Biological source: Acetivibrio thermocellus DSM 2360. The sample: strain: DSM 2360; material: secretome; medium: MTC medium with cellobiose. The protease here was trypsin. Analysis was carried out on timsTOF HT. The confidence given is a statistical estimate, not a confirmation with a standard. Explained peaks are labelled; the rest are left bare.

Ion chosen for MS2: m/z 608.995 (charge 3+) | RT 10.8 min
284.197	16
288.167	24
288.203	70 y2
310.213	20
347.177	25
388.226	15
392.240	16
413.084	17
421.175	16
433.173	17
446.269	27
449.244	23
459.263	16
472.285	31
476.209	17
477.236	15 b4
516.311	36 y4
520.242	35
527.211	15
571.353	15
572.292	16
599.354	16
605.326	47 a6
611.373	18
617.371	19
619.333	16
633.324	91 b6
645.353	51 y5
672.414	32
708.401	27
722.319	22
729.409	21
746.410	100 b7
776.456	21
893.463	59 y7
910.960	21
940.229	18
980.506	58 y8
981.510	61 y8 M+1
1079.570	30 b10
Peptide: YAEIGVIVSFTEIDIR 0.99
Modified residues: none
Elemental formula: C84H133N19O26
Calculated monoisotopic mass: 1823.9669 Da
Intensity explained: 51%
Bonds covered: 9 of 15
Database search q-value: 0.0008
From protein: Endo-1,4-beta-xylanase Z (xynZ, P10478)
Species: Acetivibrio thermocellus
Observed mass: 1823.963 Da